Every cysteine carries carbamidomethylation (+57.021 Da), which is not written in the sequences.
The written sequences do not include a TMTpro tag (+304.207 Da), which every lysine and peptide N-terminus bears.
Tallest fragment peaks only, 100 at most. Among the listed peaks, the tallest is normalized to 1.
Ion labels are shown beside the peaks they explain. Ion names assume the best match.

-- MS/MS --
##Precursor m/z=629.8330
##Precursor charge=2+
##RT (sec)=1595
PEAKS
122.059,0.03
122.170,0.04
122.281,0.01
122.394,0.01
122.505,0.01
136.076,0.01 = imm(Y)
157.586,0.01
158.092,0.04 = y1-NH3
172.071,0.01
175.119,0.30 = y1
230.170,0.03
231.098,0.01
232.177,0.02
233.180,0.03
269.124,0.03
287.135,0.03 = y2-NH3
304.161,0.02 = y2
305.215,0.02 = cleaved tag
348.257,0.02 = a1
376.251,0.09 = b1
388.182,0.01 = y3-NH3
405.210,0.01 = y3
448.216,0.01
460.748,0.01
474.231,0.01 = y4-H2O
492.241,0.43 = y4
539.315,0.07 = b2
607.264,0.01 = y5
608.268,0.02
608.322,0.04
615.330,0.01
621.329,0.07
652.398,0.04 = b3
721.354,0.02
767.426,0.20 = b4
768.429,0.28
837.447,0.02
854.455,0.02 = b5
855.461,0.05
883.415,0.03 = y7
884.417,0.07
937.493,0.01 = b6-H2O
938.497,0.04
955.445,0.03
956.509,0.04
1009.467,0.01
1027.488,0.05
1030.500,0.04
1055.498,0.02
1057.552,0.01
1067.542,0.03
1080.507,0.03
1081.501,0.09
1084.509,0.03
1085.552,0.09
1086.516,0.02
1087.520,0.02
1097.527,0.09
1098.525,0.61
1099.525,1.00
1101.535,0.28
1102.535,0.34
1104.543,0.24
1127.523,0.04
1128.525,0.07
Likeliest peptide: AYLDSTER (0.99)
Calculated monoisotopic mass: 1257.6526 Da | Intensity explained: 25% | Cleavages seen: 7 of 7 | Source protein: Cullin-5 (Cul5, Q9D5V5) | Protein's organism: Mus musculus | Neutral mass: 1257.651 Da

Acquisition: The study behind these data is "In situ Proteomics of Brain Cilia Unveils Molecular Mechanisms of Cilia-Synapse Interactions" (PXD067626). Species of origin: Mus musculus. Proximity biotinylation with an Arl13b-TurboID knock-in mouse was used to map the proteome of primary cilia in brain and compare it with kidney cilia. Streptavidin-enriched biotinylated proteins from TurboID and control tissues were quantified by multiplexed TMTpro proteomics after high-pH fractionation. Streptavidin bead enrichment of biotinylated proteins, on-bead trypsin digestion, TMTpro labelling, pooling, high-pH reversed-phase fractionation (6 or 12 fractions); nanoLC on Accucore C18 with FAIMS on Orbitrap Exploris 480 or Ascend, HCD MS2. Sample details: extract: streptavidin-enriched biotinylated proteins; fraction: fraction 2. Digestion was done with trypsin. Fragmentation type: HCD.